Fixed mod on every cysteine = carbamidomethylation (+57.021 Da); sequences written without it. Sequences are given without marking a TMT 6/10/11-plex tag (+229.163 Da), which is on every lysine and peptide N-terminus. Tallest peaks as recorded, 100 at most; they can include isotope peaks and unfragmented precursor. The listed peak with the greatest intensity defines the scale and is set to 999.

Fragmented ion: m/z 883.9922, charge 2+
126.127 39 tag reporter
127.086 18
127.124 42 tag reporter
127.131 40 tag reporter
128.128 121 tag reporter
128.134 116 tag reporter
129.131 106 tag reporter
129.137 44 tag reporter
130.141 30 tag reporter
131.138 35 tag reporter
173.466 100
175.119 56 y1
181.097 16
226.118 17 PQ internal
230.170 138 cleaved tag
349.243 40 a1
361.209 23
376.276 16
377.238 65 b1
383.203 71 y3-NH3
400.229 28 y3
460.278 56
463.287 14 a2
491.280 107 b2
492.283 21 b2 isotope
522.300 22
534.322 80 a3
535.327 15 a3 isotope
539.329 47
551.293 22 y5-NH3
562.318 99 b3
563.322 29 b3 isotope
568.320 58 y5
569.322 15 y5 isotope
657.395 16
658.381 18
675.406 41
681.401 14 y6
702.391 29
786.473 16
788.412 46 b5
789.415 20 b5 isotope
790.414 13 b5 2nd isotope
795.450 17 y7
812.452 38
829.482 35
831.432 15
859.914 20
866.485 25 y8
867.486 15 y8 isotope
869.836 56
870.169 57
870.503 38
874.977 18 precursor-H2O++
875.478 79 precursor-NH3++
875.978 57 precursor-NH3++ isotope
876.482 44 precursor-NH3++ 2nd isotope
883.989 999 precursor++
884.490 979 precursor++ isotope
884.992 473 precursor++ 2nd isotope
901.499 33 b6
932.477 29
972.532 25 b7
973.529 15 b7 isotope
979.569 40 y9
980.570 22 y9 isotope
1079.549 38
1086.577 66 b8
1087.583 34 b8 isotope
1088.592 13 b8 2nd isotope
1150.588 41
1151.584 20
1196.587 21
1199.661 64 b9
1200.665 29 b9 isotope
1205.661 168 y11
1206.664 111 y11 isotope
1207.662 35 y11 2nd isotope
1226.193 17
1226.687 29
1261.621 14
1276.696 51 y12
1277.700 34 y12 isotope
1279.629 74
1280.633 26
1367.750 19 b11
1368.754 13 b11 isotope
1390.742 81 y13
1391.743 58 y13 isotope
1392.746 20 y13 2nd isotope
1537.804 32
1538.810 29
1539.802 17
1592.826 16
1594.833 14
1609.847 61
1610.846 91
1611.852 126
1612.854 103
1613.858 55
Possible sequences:
- FNAPELANLPAPQR | near certain, 99%
Chemical formula: C77[13C]4H128N21[15N]O22
Error: +1.2 ppm
Share of listed intensity explained: 77%
Bonds covered: 10 of 13
Taxon: Chaetomium thermophilum
Order not fixed by the main ion series: P4-E5, P10-A11, P12-Q13

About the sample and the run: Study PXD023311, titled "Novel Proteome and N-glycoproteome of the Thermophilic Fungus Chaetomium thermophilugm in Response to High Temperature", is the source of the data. The sample material stems from Thermochaetoides thermophila. The study asks how the thermophilic fungus Chaetomium thermophilum adapts to high temperature. Mycelia grown for 3 days at the minimum, optimum and maximum growth temperatures (30, 50 and 55 °C) were compared by TMT-labelled quantitative proteomics and HILIC-enriched N-glycoproteomics. The sample: strain: CGMCC 3.17990; material: mycelium; medium: CCM medium; time: 3 days growth; temperature: 30, 50 and 55 °C mixed in one TMT set; fraction: 15. Proteins were proteolysed with trypsin. Peptides were fragmented with HCD and the spectra were recorded on Q Exactive Plus.